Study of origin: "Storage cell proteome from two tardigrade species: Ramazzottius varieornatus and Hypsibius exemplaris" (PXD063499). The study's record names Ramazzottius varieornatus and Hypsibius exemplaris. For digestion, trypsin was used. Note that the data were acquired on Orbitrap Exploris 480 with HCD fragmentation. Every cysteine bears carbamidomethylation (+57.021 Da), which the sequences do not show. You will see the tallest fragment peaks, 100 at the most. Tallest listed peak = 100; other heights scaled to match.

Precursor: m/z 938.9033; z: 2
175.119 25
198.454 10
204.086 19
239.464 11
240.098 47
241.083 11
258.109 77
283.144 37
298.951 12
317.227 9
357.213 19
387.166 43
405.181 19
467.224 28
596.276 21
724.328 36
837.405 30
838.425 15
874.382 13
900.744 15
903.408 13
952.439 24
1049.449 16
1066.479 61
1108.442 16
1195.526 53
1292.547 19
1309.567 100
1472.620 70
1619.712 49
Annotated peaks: 175.12 = y1; 467.22 = y3; 596.28 = y4; 724.33 = y5; 837.41 = y6; 952.44 = y7; 1066.48 = y8; 1195.53 = y9; 1309.57 = y10; 1472.62 = y11; 1619.71 = y12; 874.38 = y13(2+); 258.11 = b2; 405.18 = b3; 1049.45 = y8-17; 1292.55 = y10-17; 240.10 = b2-18; 241.08 = b2-17; 387.17 = b3-18
Best match: EQFYNENDIQEYER, probability 99%
PTMs: none; Calculated monoisotopic mass: 1875.7911 Da; Matched intensity: 81%; Cleavages seen: 12 of 13; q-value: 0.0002; Protein match: EF-hand domain-containing protein (RvY_09073-1, A0A1D1V878); Residues: 329-342; Species: Ramazzottius varieornatus; Observed mass: 1875.792 Da; Order not fixed by the main ion series: Y12-E13